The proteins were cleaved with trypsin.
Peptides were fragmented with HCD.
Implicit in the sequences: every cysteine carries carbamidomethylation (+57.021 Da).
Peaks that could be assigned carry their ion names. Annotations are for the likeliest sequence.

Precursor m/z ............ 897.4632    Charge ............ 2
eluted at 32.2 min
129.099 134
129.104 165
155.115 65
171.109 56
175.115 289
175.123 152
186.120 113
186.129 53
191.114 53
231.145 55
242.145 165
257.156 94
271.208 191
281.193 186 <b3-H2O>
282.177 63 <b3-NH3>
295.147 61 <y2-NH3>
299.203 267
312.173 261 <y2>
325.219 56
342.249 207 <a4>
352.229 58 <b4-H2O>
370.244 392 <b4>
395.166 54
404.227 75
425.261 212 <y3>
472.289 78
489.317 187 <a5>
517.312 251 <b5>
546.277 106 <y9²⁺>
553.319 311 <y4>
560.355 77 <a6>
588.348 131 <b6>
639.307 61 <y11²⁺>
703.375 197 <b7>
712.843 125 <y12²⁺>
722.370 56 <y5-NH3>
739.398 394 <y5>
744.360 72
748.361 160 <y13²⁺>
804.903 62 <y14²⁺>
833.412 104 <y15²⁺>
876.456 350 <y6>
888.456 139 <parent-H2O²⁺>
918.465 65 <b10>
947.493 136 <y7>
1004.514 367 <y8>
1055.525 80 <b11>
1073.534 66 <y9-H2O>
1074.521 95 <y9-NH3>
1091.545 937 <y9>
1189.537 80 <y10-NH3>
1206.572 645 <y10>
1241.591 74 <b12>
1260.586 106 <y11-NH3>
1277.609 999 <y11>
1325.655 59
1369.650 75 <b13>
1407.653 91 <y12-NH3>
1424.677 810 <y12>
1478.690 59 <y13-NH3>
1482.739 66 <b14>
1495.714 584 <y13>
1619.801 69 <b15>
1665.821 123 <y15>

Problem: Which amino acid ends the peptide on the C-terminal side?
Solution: R, that is, arginine.

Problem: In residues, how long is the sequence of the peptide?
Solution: The peptide has 16 residues.

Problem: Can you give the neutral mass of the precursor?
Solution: Taking the proton mass 1.00728 off the m/z and then multiplying by 2 gives 1792.912 Da.

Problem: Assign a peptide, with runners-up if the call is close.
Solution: KGIAFADSGAHWQLHR
ID confidence: 99%

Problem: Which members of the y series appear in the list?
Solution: y2, y3, y4, y5, y6, y7, y8, y9, y10, y11, y12, y13, y14 and y15.

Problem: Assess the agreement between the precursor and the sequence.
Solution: m/z calculated: 897.4633. Resulting error: -0.2 ppm.

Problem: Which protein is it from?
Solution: Steroid 17-alpha-hydroxylase/17,20 lyase (CYP17A1, P05093), residues 110 to 125.

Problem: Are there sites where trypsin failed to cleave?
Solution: Missed after K1; count 1.